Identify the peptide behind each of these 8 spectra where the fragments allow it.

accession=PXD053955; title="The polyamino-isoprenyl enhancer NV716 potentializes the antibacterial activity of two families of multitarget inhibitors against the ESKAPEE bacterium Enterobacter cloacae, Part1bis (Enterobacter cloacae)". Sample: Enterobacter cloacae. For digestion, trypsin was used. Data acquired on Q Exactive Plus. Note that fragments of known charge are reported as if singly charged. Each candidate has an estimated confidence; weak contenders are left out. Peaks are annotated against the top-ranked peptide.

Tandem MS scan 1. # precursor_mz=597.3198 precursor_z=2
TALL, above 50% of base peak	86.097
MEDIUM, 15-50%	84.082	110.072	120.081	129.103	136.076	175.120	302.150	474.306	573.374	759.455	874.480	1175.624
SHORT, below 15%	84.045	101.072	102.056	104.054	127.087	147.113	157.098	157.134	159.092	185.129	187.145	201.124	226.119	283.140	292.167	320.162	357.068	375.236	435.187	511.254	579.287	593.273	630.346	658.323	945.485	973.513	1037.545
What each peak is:
175.120 y1
375.236 y3
474.306 y4
573.374 y5
759.455 y6
874.480 y7
1037.545 y8
157.098 b1
320.162 b2
435.187 b3
302.150 b2-H2O
129.103 a1
292.167 a2
201.124 int. SL
84.082 immonium K-NH3
86.097 immonium L/I
136.076 immonium Y
159.092 immonium W
Leading candidate: [Formyl]-KYDWVVSLR
Conf.: 0.75
Alternative assignments: K[Formyl]YDWVVSLR - 0.10
The peaks do not settle the modification site.
Neutral mass: 1192.625 Da

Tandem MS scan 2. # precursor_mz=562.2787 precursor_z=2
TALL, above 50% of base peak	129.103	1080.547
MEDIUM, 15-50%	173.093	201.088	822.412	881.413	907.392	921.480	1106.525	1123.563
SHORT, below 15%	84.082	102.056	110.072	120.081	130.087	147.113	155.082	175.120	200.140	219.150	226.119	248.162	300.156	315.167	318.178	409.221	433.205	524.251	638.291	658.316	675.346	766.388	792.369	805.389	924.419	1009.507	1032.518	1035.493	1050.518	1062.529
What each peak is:
175.120 y1
409.221 y3
524.251 y4
638.291 y5
924.419 y7
200.140 b2
315.167 b3
792.369 y6-NH3
907.392 y7-NH3
1035.493 y8-NH3
84.082 immonium K-NH3
120.081 immonium F
Leading candidate: AKDK[Carbamyl]NDSFR
Conf.: 0.65
Alternative assignments: [Carbamyl]-AKDKNDSFR - 0.15; AK[Carbamyl]DKNDSFR - 0.05
The peaks do not settle the modification site.
Neutral mass: 1122.543 Da

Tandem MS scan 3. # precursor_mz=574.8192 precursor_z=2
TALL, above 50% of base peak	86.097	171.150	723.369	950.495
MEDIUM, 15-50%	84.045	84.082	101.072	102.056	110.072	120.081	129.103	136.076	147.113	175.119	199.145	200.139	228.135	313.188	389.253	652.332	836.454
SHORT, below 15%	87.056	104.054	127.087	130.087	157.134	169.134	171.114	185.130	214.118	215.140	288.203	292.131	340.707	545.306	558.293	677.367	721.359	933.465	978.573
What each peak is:
147.113 y1
652.332 y5
723.369 y6
836.454 y7
950.495 y8
199.145 b2
313.188 b3
129.103 y1-H2O
130.087 y1-NH3
933.465 y8-NH3
171.150 a2
157.134 int. IA-CO
185.130 int. IA
200.139 int. NI-CO
214.118 int. VN
228.135 int. NI
292.131 int. YQ
84.045 immonium Q-NH3
84.082 immonium K-NH3
86.097 immonium L/I
87.056 immonium N
101.072 immonium Q
136.076 immonium Y
Leading candidate: VVNIAS[Formyl]YQVK
Conf.: 0.85
Alternative assignments: something unlisted - 0.15
Modified residues: formylation on S6 | Elemental formula: C52H85N13O16 | Neutral mass: 1147.624 Da

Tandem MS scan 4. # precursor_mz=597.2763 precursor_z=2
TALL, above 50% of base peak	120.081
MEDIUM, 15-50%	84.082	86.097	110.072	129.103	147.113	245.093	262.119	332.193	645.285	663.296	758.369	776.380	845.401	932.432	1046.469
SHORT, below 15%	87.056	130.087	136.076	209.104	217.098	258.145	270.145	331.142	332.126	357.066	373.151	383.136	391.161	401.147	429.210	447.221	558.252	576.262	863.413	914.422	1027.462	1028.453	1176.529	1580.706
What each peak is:
147.113 y1
332.193 y3
447.221 y4
576.262 y5
663.296 y6
776.380 y7
845.401 y8
932.432 y9
1046.469 y10
262.119 b2
129.103 y1-H2O
130.087 y1-NH3
258.145 y2-NH3
429.210 y4-H2O
558.252 y5-H2O
645.285 y6-H2O
758.369 y7-H2O
914.422 y9-H2O
245.093 b2-NH3
331.142 b3-H2O
332.126 b3-NH3
401.147 b4-NH3
270.145 int. SS[Dehydrated]L
84.082 immonium K-NH3
86.097 immonium L/I
87.056 immonium N
120.081 immonium F
Leading candidate: FNSS[Dehydrated]LSEDGQK
Conf.: 0.50
Alternative assignments: FNSSLS[Dehydrated]EDGQK - 0.20; FNS[Dehydrated]SLSEDGQK - 0.10; something unlisted - 0.20
The peaks do not settle the modification site.
Neutral mass: 1192.538 Da

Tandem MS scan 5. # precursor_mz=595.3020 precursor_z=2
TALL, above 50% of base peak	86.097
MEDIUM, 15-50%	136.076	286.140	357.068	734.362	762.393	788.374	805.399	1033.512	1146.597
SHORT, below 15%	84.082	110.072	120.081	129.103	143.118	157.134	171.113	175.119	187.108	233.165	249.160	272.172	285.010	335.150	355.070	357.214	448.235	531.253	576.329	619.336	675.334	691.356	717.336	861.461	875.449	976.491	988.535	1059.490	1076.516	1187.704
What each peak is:
175.119 y1
335.150 y2
448.235 y3
619.336 y4
734.362 y5
805.399 y6
1076.516 y9
171.113 b2
286.140 b3
717.336 y5-NH3
788.374 y6-NH3
1059.490 y9-NH3
143.118 a2
86.097 immonium L/I
Leading candidate: IGDVADK[Carbamyl]IC[Carbamidomethyl]R
Conf.: 0.90
Alternative assignments: nothing close
Modified residues: carbamylation on K7 and carbamidomethylation on C9 | Elemental formula: C48H84N16O17S | Neutral mass: 1188.589 Da

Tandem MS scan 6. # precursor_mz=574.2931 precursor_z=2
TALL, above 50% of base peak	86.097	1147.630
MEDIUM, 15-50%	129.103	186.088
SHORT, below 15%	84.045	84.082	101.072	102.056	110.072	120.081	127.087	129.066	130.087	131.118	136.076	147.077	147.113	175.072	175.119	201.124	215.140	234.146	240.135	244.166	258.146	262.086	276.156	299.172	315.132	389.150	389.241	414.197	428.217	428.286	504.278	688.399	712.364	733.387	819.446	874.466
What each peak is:
147.113 y1
244.166 y2
428.286 y4
874.466 y7
389.150 b3
129.103 y1-H2O
130.087 y1-NH3
84.082 immonium K-NH3
86.097 immonium L/I
Leading candidate: LC[Carbamidomethyl]DLW[Dioxidation]LAPK
Conf.: 0.70
Alternative assignments: something unlisted - 0.30
Neutral mass: 1146.572 Da

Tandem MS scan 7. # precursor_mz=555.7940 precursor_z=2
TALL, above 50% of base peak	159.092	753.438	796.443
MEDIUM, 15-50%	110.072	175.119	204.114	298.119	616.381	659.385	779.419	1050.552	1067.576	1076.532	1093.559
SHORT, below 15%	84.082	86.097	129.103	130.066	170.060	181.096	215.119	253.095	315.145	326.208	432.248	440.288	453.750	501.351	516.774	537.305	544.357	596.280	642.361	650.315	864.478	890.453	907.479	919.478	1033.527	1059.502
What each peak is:
175.119 y1
544.357 y4
659.385 y5
796.443 y6
315.145 b2
642.361 y5-NH3
779.419 y6-NH3
907.479 y7-NH3
453.750 y7-H2O++
298.119 b2-NH3
110.072 immonium H
159.092 immonium W
Leading candidate: WQHDK[Carbamyl]VVR
Conf.: 0.80
Alternative assignments: something unlisted - 0.20
Neutral mass: 1109.573 Da

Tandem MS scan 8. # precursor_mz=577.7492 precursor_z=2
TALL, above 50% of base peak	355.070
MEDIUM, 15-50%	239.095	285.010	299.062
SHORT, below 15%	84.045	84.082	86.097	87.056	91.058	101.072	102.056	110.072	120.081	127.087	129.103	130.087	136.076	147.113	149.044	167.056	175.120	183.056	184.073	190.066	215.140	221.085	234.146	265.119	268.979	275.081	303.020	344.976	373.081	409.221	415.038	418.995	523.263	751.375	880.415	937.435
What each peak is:
175.120 y1
409.221 y3
523.263 y4
751.375 y6
880.415 y7
937.435 y8
275.081 b2
190.066 a1
84.045 immonium E-H2O
86.097 immonium L/I
87.056 immonium N
102.056 immonium E
136.076 immonium Y
Leading candidate: [Carbamidomethyl]-C[Carbamidomethyl]GEDLNYAR
Conf.: 0.30
Alternative assignments: something unlisted - 0.70
Neutral mass: 1153.484 Da